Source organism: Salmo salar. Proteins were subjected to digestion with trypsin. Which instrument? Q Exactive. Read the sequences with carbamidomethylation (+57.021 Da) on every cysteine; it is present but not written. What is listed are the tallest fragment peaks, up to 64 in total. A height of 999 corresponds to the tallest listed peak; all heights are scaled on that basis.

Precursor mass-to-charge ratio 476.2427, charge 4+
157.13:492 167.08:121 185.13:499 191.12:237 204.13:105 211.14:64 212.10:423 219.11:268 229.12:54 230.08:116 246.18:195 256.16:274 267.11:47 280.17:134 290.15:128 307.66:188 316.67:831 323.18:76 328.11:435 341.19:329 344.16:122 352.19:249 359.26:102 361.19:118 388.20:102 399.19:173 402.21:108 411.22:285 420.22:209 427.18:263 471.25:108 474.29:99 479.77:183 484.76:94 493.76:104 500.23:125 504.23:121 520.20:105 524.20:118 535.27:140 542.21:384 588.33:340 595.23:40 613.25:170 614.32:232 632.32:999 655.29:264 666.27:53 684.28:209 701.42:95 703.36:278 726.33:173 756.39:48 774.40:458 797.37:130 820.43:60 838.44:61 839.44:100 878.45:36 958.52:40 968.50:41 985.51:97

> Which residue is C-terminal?
Lysine, K.

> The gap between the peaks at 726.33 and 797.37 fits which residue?
The observed gap, 71.04, agrees with the residue mass of alanine (A), 71.04.

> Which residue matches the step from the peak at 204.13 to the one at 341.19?
The step is 137.06; histidine (H) has residue mass 137.06 and matches it.

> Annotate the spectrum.
632.32 y6, 316.67 y6^2+, 774.40 y8, 328.11 PDD internal, 542.21 PDDVD internal, 341.19 y3, 703.36 y7, 256.16 AIA internal, 655.29 b6, 427.18 PDDV internal, 352.19 y7^2+, 479.77 y10^2+, 726.33 b7, 613.25 PDDVDA internal, 535.27 y5, 797.37 b8, 290.15 AAF internal, 361.19 AAFA internal, 471.25 y10-NH3^2+, 204.13 y2, 323.18 y3-H2O, 211.14 b2, 958.52 y10

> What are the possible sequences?
1) IPDDVDAAFAIAAPGHHGK, confident
Probably co-isolated: KEHITQTFPNINDLVK (4+, m/z 475.01): 246.18 y2, 359.26 y3, 474.29 y4, 588.33 y5, 701.42 y6, 838.44 b7, 985.51 b8